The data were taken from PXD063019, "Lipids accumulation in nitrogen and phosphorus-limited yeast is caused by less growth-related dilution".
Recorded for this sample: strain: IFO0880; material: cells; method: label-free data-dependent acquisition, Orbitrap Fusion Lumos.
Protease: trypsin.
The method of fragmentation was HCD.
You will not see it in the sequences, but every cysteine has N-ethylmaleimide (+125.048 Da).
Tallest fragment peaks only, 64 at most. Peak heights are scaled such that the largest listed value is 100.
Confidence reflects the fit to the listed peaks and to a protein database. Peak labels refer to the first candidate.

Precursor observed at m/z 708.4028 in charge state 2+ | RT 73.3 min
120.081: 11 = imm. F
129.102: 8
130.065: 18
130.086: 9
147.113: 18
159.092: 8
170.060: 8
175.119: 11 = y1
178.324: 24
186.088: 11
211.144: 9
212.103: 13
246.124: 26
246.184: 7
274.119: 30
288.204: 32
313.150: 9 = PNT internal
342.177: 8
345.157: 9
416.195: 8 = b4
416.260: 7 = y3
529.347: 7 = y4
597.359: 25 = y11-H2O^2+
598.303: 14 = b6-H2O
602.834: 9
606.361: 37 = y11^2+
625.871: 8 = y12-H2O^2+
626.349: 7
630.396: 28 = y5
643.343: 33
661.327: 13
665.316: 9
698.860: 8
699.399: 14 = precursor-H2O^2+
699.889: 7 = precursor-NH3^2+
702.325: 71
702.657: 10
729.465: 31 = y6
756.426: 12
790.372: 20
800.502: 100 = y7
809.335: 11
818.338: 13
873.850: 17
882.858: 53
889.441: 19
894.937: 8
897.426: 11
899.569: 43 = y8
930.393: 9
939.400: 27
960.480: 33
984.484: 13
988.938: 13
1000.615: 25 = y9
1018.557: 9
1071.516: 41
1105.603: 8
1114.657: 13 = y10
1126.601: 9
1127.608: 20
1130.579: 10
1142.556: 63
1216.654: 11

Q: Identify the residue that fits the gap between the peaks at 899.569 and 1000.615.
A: The separation is 101.046, consistent with threonine (T) at residue mass 101.048.

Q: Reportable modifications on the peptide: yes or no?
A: No, nothing to report.

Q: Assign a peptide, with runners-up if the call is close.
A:
1. FGPNTVAVTLLQR: confident

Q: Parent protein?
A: Proteophosphoglycan ppg4 (AAT19DRAFT_13393, A0A2T0AEC9, Rhodotorula toruloides), residues 474 to 486 (shared; other genes: 2).

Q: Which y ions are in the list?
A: y1, y3, y4, y5, y6, y7, y8, y9, y10 and y11.

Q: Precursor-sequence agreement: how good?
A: Computed m/z 708.4039, giving -1.6 ppm error.

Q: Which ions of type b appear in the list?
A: b4.